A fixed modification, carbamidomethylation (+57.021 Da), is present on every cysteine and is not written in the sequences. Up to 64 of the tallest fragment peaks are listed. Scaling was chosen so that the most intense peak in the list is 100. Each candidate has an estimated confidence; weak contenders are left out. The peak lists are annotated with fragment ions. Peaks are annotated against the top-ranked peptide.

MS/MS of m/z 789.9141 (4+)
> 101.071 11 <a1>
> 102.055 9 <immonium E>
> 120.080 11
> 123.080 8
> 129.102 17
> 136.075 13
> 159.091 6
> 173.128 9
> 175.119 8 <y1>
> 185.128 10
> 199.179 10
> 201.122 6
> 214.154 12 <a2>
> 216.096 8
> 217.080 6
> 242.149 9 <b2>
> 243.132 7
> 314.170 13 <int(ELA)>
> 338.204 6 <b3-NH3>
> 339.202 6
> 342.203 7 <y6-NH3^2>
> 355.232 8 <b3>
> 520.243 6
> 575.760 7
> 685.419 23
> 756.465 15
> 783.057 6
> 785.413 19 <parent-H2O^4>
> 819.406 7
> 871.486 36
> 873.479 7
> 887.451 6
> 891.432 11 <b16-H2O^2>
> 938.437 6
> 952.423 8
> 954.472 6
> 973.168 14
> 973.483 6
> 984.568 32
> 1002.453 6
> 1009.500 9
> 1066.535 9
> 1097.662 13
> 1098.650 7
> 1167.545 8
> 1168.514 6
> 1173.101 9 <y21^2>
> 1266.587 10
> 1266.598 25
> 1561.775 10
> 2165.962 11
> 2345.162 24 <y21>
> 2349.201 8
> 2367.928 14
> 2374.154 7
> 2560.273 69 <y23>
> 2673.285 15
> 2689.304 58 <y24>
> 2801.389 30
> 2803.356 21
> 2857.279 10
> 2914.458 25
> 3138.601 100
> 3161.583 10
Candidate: QLLLESQSQLDEAKSEAQKQSDELALVR
Chance of being right: 60%

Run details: Organisms in this study: Homo sapiens and Mus musculus. The study asks how polyglutamine-expanded huntingtin disrupts translation, leading to ribosome pausing, collisions and eIF5A depletion in Huntington's disease models. Proteomics was done on isolated polysomes, including RNase-digested polysomes, and on detergent-resistant aggregate fractions from HD mouse brain and cultured cells. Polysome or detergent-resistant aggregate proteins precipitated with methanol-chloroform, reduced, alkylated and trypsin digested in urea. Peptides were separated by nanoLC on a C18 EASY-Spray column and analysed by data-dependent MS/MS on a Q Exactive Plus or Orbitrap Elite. Sample conditions: method: HCD, Orbitrap MS/MS peak list (MaxQuant). Proteins were subjected to digestion with trypsin. Peaks come from MaxQuant's processed lists, in which most multiply charged fragments are given as 1+.